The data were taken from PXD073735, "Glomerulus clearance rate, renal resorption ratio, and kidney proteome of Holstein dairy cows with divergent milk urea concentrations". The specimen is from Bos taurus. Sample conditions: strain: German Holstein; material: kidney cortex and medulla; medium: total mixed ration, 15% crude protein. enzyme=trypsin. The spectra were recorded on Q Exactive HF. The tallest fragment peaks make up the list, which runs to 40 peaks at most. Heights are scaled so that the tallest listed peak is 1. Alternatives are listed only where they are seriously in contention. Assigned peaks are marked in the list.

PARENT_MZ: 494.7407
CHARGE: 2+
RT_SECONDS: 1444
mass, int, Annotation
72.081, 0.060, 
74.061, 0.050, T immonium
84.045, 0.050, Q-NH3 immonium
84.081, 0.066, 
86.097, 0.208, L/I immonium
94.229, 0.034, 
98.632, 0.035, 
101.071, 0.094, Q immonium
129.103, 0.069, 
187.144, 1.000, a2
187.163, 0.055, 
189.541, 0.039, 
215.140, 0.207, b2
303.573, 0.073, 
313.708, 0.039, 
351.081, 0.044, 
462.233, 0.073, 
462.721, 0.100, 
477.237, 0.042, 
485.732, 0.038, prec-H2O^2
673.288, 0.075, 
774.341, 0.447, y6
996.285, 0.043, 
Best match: LTDQNQNR 0.30